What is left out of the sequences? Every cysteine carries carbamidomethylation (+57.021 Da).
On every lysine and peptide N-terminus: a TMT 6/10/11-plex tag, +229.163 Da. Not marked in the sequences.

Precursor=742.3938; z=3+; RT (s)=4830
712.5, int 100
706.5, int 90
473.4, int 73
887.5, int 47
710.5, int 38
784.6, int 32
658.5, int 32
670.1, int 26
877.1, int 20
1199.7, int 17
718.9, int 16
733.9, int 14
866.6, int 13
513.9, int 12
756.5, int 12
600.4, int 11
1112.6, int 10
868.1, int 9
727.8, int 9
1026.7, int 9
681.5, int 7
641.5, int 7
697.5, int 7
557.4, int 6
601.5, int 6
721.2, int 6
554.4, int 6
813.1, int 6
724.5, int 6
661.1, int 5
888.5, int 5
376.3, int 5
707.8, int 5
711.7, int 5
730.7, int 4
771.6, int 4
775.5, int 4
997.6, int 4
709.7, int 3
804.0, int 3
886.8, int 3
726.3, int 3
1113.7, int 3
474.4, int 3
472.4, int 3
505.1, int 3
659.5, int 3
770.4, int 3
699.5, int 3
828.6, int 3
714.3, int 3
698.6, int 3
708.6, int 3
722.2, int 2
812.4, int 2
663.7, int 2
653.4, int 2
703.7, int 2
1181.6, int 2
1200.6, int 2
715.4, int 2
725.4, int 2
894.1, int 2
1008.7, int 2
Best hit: AGDPGEMPQSPTGLGQPK - high, 99%
Bond coverage: 9 of 17
From protein: Bromodomain adjacent to zinc finger domain protein 2A (BAZ2A, Q9UIF9)
Location: 1388-1405
Observed mass: 2224.160 Da
Order not fixed by the main ion series: A1-E6, P8-Q9, P11-T12, Q16-P17
Fragment annotation: 376.3 is y1 | 658.5 is y4 | 771.6 is y5 | 1026.7 is y8 | 513.9 is y8 2+ | 670.1 is y11 2+ | 756.5 is b6 | 887.5 is b7 | 1112.6 is b9 | 1199.7 is b10 | 600.4 is b10 2+ | 699.5 is b12 2+ | 727.8 is b13 2+ | 784.6 is b14 2+ | 813.1 is b15 2+ | 641.5 is y4-NH3 | 1008.7 is y8-H2O | 1181.6 is b10-H2O | 718.9 is b13-H2O 2+ | 473.4 is y2 or b3 | 868.1 is b16-H2O 2+ or y15-H2O 2+ | 877.1 is y15 2+ or b16 2+ | 659.5 is y4 isotope | 888.5 is b7 isotope | 1200.6 is b10 isotope

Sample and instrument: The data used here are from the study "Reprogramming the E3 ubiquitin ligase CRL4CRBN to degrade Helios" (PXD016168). Species: Homo sapiens. Experimental condition: run type: fraction series; strain: Jurkat; material: cells; health: T-cell acute lymphoblastic leukemia cell line; time: 4 hours; tmt channels: vehicle (DMSO) x3, ALV1 1 µM, ALV2 1 µM; fraction: 21. Protease for the digest: trypsin. The fragmentation method was CID, and the measurements were made on Orbitrap Fusion Lumos. Expect fragment mass errors of up to 0.5 m/z.